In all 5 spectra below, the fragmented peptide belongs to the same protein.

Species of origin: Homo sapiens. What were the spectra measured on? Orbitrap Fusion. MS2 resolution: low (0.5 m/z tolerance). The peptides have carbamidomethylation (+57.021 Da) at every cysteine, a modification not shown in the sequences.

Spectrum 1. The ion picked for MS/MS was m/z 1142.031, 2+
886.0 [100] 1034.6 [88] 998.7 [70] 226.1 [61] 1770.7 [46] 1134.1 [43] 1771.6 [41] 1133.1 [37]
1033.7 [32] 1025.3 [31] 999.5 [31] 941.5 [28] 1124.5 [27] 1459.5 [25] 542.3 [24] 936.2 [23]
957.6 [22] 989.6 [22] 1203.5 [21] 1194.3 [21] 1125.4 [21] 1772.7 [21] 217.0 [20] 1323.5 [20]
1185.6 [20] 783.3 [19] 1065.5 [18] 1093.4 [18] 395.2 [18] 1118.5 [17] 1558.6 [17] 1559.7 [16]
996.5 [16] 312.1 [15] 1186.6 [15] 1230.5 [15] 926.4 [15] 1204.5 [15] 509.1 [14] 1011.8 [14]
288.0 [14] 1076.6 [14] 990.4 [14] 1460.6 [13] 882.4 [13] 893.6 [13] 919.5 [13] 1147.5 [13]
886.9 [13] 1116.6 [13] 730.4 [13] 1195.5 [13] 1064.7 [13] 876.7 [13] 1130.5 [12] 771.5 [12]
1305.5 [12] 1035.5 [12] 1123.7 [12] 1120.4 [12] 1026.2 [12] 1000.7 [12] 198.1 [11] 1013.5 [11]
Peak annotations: 542.3 = y4 | 936.2 = y7 | 1065.5 = y8 | 1194.3 = y9 | 1323.5 = y10 | 1459.5 = y11 | 1558.6 = y12 | 1770.7 = y14 | 886.0 = y14^2+ | 998.7 = y16^2+ | 1033.7 = y17^2+ | 217.0 = b2 | 288.0 = b3 | 1305.5 = y10-H2O | 1133.1 = precursor-H2O^2+ | 1195.5 = y9 isotope | 1460.6 = y11 isotope | 1559.7 = y12 isotope | 1771.6 = y14 isotope
ID: TDAPQPDVK(+8.01)EEEEEK(+8.01)EEEK(+8.01)
How sure: firm

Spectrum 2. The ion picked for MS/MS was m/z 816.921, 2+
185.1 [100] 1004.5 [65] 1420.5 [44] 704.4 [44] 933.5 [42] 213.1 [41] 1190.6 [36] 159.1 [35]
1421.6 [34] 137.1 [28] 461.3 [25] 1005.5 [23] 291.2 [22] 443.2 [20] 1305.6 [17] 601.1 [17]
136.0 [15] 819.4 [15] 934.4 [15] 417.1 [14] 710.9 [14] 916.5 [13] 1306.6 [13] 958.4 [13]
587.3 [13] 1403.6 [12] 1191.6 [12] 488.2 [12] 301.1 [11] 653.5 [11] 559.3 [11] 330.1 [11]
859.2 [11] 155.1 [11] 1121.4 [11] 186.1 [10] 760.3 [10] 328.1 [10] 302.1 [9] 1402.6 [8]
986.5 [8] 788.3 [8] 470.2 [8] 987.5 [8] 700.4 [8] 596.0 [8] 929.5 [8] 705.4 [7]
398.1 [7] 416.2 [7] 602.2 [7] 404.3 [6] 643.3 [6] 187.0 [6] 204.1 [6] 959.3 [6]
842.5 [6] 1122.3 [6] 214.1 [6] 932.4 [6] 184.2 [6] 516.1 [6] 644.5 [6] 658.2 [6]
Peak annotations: 155.1 = y1 | 291.2 = y2 | 404.3 = y3 | 461.3 = y4 | 704.4 = y6 | 819.4 = y7 | 933.5 = y8 | 1004.5 = y9 | 1190.6 = y10 | 596.0 = y10^2+ | 1305.6 = y11 | 653.5 = y11^2+ | 1420.5 = y12 | 710.9 = y12^2+ | 760.3 = y13^2+ | 213.1 = b2 | 328.1 = b3 | 443.2 = b4 | 700.4 = b6 | 929.5 = b8 | 137.1 = y1-H2O | 916.5 = y8-NH3 | 1402.6 = y12-H2O | 1403.6 = y12-NH3 | 185.1 = a2 | 958.4 = a9 | 986.5 = y9-H2O or b9 | 159.1 = imm. W | 705.4 = y6 isotope | 934.4 = y8 isotope | 1005.5 = y9 isotope | 1191.6 = y10 isotope | 1306.6 = y11 isotope | 1421.6 = y12 isotope
ID: IVDDWANDGWGLK(+8.01)K(+8.01)
How sure: firm

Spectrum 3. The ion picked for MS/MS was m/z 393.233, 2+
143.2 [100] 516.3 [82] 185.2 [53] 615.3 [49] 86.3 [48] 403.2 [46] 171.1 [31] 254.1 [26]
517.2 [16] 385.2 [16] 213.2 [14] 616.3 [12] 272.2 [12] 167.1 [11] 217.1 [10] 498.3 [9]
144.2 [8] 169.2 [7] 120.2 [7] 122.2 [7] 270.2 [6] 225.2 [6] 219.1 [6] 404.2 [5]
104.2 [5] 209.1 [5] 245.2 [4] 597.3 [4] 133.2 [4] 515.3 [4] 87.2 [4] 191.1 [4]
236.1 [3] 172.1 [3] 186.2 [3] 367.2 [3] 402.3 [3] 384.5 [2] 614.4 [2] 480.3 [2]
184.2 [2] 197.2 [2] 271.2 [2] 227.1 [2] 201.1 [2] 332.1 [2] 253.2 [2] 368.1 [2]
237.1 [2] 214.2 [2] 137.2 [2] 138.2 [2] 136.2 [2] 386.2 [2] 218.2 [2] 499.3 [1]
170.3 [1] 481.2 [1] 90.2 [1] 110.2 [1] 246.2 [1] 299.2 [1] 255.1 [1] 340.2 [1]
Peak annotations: 185.2 = y1 | 272.2 = y2 | 403.2 = y3 | 516.3 = y4 | 615.3 = y5 | 171.1 = b2 | 270.2 = b3 | 167.1 = y1-H2O | 254.1 = y2-H2O | 385.2 = y3-H2O | 498.3 = y4-H2O | 597.3 = y5-H2O | 143.2 = a2 | 86.3 = imm. L/I | 104.2 = imm. M | 404.2 = y3 isotope | 517.2 = y4 isotope | 616.3 = y5 isotope
ID: GLVLMSR(+10.01)
How sure: firm

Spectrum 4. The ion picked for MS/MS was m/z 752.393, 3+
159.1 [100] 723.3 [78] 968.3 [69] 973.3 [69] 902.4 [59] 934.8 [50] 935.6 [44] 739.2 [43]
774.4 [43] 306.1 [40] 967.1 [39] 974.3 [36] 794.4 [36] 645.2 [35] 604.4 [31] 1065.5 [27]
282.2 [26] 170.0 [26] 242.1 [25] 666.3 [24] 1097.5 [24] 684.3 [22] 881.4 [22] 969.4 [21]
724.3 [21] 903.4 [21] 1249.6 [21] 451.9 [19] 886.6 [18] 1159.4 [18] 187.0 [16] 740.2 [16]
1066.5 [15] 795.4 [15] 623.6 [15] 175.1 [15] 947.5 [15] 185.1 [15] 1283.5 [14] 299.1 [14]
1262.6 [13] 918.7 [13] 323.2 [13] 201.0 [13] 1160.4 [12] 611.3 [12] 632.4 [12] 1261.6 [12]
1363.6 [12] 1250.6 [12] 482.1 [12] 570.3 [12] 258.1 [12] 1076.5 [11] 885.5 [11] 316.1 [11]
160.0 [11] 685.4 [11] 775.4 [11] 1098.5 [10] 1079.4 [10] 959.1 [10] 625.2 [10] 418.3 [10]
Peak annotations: 185.1 = y1 | 282.2 = y2 | 418.3 = y3 | 604.4 = y4 | 774.4 = y6 | 902.4 = y7 | 451.9 = y7^2+ | 1065.5 = y8 | 1249.6 = y10 | 625.2 = y10^2+ | 1363.6 = y11 | 918.7 = y15^2+ | 967.1 = y16^2+ | 645.2 = y16^3+ | 323.2 = b2 | 885.5 = y7-NH3 | 306.1 = b2-NH3 | 159.1 = imm. W | 775.4 = y6 isotope | 903.4 = y7 isotope | 1066.5 = y8 isotope | 1250.6 = y10 isotope
ID: WK(+8.01)PPM(+15.99)IDNPSYQGIWK(+8.01)PR(+10.01)
How sure: firm

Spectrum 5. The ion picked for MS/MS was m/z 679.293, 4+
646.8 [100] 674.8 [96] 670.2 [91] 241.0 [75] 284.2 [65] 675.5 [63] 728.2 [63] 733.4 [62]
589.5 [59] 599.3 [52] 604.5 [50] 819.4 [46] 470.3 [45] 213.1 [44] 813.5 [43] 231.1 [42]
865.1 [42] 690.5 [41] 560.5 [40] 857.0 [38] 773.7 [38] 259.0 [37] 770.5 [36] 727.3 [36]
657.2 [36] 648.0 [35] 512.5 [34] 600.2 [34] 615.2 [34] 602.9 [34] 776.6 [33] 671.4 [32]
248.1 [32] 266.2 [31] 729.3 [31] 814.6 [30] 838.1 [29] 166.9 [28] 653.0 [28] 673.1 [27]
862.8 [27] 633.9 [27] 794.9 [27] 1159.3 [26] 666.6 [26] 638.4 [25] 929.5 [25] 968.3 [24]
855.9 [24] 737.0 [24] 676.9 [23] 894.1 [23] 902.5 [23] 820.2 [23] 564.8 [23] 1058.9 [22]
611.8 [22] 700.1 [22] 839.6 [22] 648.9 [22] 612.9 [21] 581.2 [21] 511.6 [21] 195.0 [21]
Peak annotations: 284.2 = y2 | 470.3 = y4 | 599.3 = y5 | 728.2 = y6 | 773.7 = y13^2+ | 838.1 = y14^2+ | 902.5 = y15^2+ | 690.5 = y17^3+ | 733.4 = y18^3+ | 776.6 = y19^3+ | 259.0 = b2 | 865.1 = b14^2+ | 929.5 = b15^2+ | 1058.9 = b17^2+ | 581.2 = y5-H2O | 855.9 = b14-H2O^2+ | 231.1 = a2 | 674.8 = precursor-H2O^4+ | 729.3 = y6 isotope
ID: EEEEEK(+8.01)EEEK(+8.01)DK(+8.01)GDEEEEGEEK(+8.01)
How sure: firm

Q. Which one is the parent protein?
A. Calnexin (CANX, P27824).

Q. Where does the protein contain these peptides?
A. GLVLMSR (119-125), WKPPMIDNPSYQGIWKPR (383-400), IVDDWANDGWGLKK (446-459), TDAPQPDVKEEEEEKEEEK (517-535), EEEEEKEEEKDKGDEEEEGEEK (526-547).

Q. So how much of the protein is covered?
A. Out of 592 residues, 70; that is 12%.